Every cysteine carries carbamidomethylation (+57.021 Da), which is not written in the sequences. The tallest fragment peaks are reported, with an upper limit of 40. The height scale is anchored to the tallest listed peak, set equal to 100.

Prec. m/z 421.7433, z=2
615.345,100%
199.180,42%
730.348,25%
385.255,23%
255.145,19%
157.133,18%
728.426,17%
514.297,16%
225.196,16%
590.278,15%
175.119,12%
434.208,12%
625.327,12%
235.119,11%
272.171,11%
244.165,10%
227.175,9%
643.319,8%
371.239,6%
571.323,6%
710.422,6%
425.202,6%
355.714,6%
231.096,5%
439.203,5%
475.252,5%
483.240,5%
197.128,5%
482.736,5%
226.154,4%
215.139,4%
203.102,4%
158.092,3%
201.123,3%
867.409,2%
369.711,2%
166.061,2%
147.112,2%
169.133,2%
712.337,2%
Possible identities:
1. NLTELPR: 0.90
PTMs: none | Chemical formula: C36H63N11O12 | Mass error: +7.4 ppm | Explained intensity: 49% | Bond coverage: 6 of 6 | Source protein: tRNA-uridine aminocarboxypropyltransferase (AZI86_17685, A0A150WET4) | Residues: 150-156 | Organism: Bdellovibrio bacteriovorus | Observed mass: 841.472 Da
Peak identities:
615.345,100% "y5"
199.180,42% "?"
730.348,25% "?"
385.255,23% "y3"
255.145,19% "y2-NH3"
157.133,18% "?"
728.426,17% "y6"
514.297,16% "y4"
225.196,16% "?"
590.278,15% "?"
175.119,12% "y1"
434.208,12% "?"
625.327,12% "?"
235.119,11% "?"
272.171,11% "y2"
244.165,10% "?"
227.175,9% "?"
643.319,8% "?"
371.239,6% "?"
571.323,6% "?"
710.422,6% "y6-H2O"
425.202,6% "?"
355.714,6% "y6-H2O 2+"
231.096,5% "internal TE"
439.203,5% "?"
475.252,5% "?"
483.240,5% "?"
197.128,5% "internal LT-H2O"
482.736,5% "?"
226.154,4% "?"
215.139,4% "internal LT"
203.102,4% "internal TE-CO"
158.092,3% "y1-NH3"
201.123,3% "?"
867.409,2% "?"
369.711,2% "?"
166.061,2% "?"
147.112,2% "?"
169.133,2% "?"
712.337,2% "?"

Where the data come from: The study tests whether the histone-fold protein Bd0055 is an abundant chromatin component in the predatory bacterium Bdellovibrio bacteriovorus. Label-free proteomics was done on whole cell extracts of attack-phase cells and on sucrose-gradient fractions (soluble top fraction versus nucleoid fraction) to measure protein abundance and nucleoid enrichment. This deposit holds whole cell extract runs and top-fraction runs, each in duplicate. Sample details: organism: Bdellovibrio bacteriovorus; material: cells; extract: whole cell extract; method: Q Exactive, HCD, 120 min gradient. Protein cleavage by trypsin. Fragmented using HCD.